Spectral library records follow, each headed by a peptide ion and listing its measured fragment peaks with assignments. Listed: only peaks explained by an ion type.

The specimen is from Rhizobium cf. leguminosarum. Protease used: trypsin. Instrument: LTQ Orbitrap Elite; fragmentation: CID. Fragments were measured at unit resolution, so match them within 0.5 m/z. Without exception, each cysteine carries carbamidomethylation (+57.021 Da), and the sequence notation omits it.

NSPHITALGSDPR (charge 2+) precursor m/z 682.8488
(1093.45,100.0) <b(11)>, (271.99,85.0) <y(2)>, (1094.40,47.8) <b(11) M+1>, (582.26,29.1) <y(11)^2>
(673.77,20.3) <precursor-H2O^2>, (816.28,16.1) <y(8)>, (531.17,14.1) <y(5) or b(5)-H2O>, (1075.52,13.9) <b(11)-H2O>
(834.43,8.8) <b(8)>, (929.51,6.3) <y(9)>, (549.10,6.1) <b(5)>, (644.20,4.0) <y(6)>
(436.10,3.4) <b(4)>, (891.35,2.6) <b(9)>, (835.44,2.5) <b(8) M+1>, (715.28,2.2) <y(7)>
(721.28,1.9) <b(7)>
Confidence: high

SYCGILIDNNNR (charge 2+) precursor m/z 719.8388
(858.35,100.0) <y(7)>, (632.16,83.8) <y(5)>, (745.21,65.6) <y(6)>, (594.69,53.9) <y(10)^2>
(859.34,31.0) <y(7) M+1>, (676.19,29.2) <b(6)-H2O or y(11)^2>, (1028.39,26.6) <y(9)>, (807.33,23.2) <b(7)>
(694.19,23.1) <b(6)>, (563.10,22.9) <b(5)-H2O>, (581.05,19.4) <b(5)>, (710.70,18.2) <precursor-H2O^2>
(517.15,16.9) <y(4)>, (789.29,14.5) <b(7)-H2O>, (746.25,13.0) <y(6) M+1>, (808.37,12.6) <b(7) M+1>
(553.17,10.9) <a(5)>, (633.10,9.2) <y(5) M+1>, (1029.44,8.2) <y(9) M+1>, (922.36,7.7) <b(8)>
(450.00,7.5) <b(4)-H2O>, (666.19,7.0) <a(6)>, (971.54,6.8) <y(8)>, (1188.57,6.8) <y(10)>
(468.09,6.1) <b(4)>, (1036.32,5.3) <b(9)>, (841.27,5.2) <y(7)-NH3>, (403.02,4.8) <y(3)>
(518.05,4.7) <y(4) M+1>, (953.41,4.2) <y(8)-H2O>, (1150.38,4.2) <b(10)>, (411.01,4.1) <b(3)>
(615.10,4.0) <y(5)-NH3>
Confidence: high